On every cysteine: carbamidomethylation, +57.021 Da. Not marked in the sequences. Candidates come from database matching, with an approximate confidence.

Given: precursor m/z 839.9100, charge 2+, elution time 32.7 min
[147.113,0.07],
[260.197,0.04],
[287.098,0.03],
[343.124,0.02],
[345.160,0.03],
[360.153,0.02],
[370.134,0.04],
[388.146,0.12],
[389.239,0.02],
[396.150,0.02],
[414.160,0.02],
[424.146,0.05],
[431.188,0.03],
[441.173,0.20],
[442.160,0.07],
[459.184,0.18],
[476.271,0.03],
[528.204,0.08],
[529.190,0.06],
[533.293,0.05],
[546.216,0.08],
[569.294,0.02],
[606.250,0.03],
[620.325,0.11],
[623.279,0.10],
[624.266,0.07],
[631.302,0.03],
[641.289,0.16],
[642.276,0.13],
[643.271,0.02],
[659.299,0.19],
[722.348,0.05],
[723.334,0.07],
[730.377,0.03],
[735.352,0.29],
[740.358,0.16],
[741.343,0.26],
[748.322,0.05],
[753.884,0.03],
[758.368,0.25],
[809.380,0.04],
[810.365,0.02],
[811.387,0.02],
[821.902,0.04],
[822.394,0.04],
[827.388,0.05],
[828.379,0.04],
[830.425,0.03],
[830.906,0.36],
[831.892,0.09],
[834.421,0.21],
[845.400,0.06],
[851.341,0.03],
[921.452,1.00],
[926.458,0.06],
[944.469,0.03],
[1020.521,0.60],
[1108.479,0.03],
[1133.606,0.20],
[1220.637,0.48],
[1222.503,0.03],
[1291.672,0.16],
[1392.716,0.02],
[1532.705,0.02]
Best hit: GDNTASLVSVDSGSEIK
Assignment confidence: 99%
Matched intensity: 87%; Cleavages seen: 15 of 16; Neutral mass: 1677.805 Da
What each peak is:
147.113: y1 +K
260.197: y2 +I
389.239: y3 +E
476.271: y4 +S
533.293: y5 +G
620.325: y6 +S
735.352: y7 +D
834.421: y8 +V
921.452: y9 +S
1020.521: y10 +V
1133.606: y11 +L
1220.637: y12 +S
1291.672: y13 +A
1392.716: y14 +T
753.884: y15(2+) +N
287.098: b3 +GDN
388.146: b4 +T
459.184: b5 +A
546.216: b6 +S
659.299: b7 +L
758.368: b8 +V
845.400: b9 +S
944.469: b10 +V
1532.705: b16
370.134: b4-H2O
441.173: b5-H2O
442.160: b5-NH3
528.204: b6-H2O
529.190: b6-NH3
641.289: b7-H2O
642.276: b7-NH3
740.358: b8-H2O
741.343: b8-NH3
827.388: b9-H2O
828.379: b9-NH3
926.458: b10-H2O
360.153: a4
431.188: a5
631.302: a7
730.377: a8
830.906: p-H2O(2+)

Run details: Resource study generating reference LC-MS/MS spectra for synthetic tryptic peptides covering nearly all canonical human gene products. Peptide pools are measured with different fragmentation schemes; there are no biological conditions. Sample conditions: run type: standard. The fragments were produced by HCD. Sample: chemically synthesised peptides.